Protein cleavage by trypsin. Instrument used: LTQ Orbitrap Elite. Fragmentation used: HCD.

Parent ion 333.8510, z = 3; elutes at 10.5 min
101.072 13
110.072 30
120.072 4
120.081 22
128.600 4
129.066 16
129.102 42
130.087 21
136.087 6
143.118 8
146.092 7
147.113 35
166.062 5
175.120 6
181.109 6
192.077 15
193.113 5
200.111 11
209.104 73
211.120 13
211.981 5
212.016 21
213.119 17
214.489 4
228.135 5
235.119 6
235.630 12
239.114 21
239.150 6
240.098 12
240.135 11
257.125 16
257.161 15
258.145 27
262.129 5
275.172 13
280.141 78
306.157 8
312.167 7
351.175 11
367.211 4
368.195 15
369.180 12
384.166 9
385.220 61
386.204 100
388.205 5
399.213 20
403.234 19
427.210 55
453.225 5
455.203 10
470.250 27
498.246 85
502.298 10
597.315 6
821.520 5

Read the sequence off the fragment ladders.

With m/z 333.8510 and charge 3+, the precursor has a neutral mass of 998.531 Da.

The y ions, taken from the C-terminus, build up from water plus a proton (19.018):
y1 147.113: +128.095 = K
y2 275.172: +128.059 = Q
y3 403.234: +128.062 = Q
y4 502.298: +99.064 = V
Going from the last y ion to the whole peptide (MH+): 497.24 = an open gap

b series (read from the N-terminus; start 1.007, a proton):
b2 209.104: +208.097 = a gap consistent with A + H
b3 280.141: +71.037 = A
b4 427.210: +147.069 = F
b5 498.246: +71.036 = A
b6 597.315: +99.069 = V
From the last b ion to the whole peptide (MH+ - H2O): 384.21 = an open gap

Together the steps give [gap 208.097]AFAVQQK, with each open stretch written as its mass.

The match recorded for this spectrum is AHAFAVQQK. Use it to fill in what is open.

- AH: calculated 208.096, observed 208.097
Total: 998.530 Da calculated, 998.531 Da from the precursor.

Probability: 99%
Peak identities:
* 101.072 = imm. Q
* 110.072 = imm. H
* 120.081 = imm. F
* 129.102 = y1-H2O
* 130.087 = y1-NH3
* 147.113 = y1
* 181.109 = a2
* 209.104 = b2
* 228.135 = int. VQ
* 257.125 = int. QQ
* 257.161 = y2-H2O
* 258.145 = y2-NH3
* 262.129 = b3-H2O
* 275.172 = y2
* 280.141 = b3
* 385.220 = y3-H2O
* 386.204 = y3-NH3
* 399.213 = a4
* 403.234 = y3
* 427.210 = b4
* 470.250 = a5
* 498.246 = b5
* 502.298 = y4
* 597.315 = b6